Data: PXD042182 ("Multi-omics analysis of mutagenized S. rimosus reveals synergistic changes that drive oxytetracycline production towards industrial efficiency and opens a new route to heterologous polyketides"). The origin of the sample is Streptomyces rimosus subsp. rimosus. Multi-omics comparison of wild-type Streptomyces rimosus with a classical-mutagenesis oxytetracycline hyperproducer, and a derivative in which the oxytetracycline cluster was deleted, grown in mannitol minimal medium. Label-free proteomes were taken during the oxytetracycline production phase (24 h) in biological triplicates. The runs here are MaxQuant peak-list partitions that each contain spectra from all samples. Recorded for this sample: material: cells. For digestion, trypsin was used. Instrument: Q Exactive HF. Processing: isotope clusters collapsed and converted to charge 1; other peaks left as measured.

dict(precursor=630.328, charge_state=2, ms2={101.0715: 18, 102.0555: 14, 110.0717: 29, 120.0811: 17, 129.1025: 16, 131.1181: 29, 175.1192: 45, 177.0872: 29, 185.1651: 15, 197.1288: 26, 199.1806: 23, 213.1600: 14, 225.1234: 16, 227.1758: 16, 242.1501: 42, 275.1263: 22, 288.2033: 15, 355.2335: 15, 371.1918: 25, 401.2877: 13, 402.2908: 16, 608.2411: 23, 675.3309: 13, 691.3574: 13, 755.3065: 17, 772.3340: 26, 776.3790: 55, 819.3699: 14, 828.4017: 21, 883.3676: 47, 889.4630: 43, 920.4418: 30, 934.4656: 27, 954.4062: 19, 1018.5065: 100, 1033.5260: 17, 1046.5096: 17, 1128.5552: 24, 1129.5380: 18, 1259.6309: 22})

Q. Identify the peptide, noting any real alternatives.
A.
- IQEITEEEIR (confidence 99%)

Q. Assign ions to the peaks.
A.
101.07	immonium Q
102.06	immonium E
175.12	y1
225.12	b2-NH3
242.15	b2
288.20	y2
371.19	b3
675.33	y5
776.38	y6
889.46	y7
1018.51	y8
1128.56	y9-H2O
1129.54	y9-NH3

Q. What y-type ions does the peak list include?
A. y1, y2, y5, y6, y7 and y8.

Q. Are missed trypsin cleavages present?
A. Missed sites: 0.